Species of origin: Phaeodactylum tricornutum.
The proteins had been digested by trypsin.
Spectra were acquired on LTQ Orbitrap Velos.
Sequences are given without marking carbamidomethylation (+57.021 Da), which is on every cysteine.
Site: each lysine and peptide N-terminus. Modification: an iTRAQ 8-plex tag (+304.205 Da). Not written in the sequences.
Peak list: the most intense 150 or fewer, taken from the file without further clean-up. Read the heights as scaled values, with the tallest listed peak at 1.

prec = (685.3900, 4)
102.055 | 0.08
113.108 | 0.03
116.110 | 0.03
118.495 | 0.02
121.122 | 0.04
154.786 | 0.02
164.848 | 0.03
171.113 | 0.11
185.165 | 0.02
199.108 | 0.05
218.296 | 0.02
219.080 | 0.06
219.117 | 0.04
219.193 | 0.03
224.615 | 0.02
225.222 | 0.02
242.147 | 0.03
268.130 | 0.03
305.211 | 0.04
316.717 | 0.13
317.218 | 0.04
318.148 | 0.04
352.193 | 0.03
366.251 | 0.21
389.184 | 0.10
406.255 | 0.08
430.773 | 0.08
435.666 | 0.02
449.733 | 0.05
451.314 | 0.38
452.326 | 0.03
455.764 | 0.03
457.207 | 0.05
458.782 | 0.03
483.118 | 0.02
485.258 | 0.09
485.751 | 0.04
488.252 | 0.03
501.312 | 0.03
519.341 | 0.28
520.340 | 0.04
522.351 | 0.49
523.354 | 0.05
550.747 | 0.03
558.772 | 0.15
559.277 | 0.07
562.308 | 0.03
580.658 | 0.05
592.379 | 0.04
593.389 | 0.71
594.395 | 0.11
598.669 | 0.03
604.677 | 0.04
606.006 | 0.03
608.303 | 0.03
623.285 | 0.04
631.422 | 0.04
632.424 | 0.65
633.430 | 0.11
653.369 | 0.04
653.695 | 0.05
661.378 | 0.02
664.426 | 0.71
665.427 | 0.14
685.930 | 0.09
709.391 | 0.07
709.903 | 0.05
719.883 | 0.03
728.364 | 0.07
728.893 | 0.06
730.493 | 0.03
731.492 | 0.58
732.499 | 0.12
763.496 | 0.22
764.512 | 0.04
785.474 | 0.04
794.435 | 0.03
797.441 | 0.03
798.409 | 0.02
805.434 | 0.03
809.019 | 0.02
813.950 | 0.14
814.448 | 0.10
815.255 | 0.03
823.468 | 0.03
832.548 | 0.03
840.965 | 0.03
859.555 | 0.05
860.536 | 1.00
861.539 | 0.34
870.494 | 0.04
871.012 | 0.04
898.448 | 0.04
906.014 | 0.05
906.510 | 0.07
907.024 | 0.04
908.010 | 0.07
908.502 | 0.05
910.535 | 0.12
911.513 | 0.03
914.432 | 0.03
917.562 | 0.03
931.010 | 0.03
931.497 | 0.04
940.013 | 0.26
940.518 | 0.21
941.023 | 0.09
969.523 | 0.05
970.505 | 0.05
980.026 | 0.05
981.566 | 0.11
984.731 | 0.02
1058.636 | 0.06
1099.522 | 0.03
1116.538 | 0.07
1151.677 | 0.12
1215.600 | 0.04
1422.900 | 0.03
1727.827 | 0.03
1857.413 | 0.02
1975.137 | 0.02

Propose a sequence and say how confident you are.
TILVEPTSGNTGIGLAM(ox)VAAAK
Confidence: 99%

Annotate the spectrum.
{"102.06": "immonium E", "113.11": "reporter ion", "116.11": "reporter ion", "121.12": "reporter ion", "171.11": "internal GI", "199.11": "internal PT", "219.08": "internal AM(ox)", "242.15": "internal GLA", "305.21": "tag ion", "318.15": "internal AM(ox)V", "389.18": "internal GLAM(ox)", "406.26": "b1+", "451.31": "y1+", "455.76": "y6++", "519.34": "b2+", "520.34": "b2+ 13C", "522.35": "y2+", "523.35": "y2+ 13C", "593.39": "y3+", "594.40": "y3+ 13C", "632.42": "b3+", "633.43": "b3+ 13C", "664.43": "y4+", "665.43": "y4+ 13C", "731.49": "b4+", "732.50": "b4+ 13C", "763.50": "y5+", "797.44": "y14++", "840.97": "y15++", "860.54": "b5+", "861.54": "b5+ 13C", "908.01": "y17-CH4SO++", "910.54": "y6+", "917.56": "y7-CH4SO+", "931.01": "y17-H2O++", "931.50": "y17-NH3++", "940.01": "y17++", "940.52": "y17++ 13C", "941.02": "y17++ 13C2", "981.57": "y7+", "1058.64": "b7+", "1151.68": "y9+"}

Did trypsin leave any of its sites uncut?
No.

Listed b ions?
b1, b2, b3, b4, b5 and b7.

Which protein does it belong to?
Tryptophan synthase beta chain-like PALP domain-containing protein (PTTT1_LOCUS30265, A0A8J9T8I4), residues 78 to 99.